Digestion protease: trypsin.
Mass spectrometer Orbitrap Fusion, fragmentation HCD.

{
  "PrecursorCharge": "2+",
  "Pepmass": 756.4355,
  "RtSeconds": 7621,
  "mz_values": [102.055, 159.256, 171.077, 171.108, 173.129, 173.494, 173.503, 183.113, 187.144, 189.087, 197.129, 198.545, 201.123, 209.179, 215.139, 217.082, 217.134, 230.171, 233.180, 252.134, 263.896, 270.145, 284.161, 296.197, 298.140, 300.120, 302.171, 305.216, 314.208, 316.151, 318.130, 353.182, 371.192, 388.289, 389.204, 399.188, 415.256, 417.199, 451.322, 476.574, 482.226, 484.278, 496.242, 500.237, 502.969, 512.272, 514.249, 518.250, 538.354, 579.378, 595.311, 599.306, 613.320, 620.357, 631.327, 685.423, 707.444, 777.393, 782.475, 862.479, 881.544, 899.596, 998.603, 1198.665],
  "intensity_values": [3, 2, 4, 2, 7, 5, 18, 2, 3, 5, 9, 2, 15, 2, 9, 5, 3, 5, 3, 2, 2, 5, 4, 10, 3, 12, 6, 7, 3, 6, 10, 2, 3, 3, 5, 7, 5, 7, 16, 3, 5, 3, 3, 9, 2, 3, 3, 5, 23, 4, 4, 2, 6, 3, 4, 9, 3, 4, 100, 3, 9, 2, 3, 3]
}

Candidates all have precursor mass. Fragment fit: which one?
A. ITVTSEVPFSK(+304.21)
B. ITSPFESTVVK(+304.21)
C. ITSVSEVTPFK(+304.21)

Candidate A. Matching the b and y ions to the spectrum gives 10 for A, 3 for B and 3 for C.

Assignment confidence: confident
Fragment ions: y4 at 782.475 | y2 at 538.354 | y1 at 451.322 | TV internal at 201.123 | TSE-H2O internal at 300.120 | b3-H2O at 296.197 | TSE internal at 318.130 | b2 at 215.139 | y3 at 685.423 | b2-H2O at 197.129 | y5 at 881.544 | VTSE internal at 417.199 | TV-CO internal at 173.129 | cleaved tag at 305.216 | SEV internal at 316.151 | TVT internal at 302.171 | b6-H2O at 613.320 | SE internal at 217.082 | b4 at 415.256 | TVTS internal at 389.204 | TS internal at 189.087 | TVT-H2O internal at 284.161 | b6 at 631.327 | TS-H2O internal at 171.077 | y8 at 1198.665 | SEV-H2O internal at 298.140 | a2 at 187.144 | b5-H2O at 484.278 | b3 at 314.208 | immonium E at 102.055 | TV-H2O internal at 183.113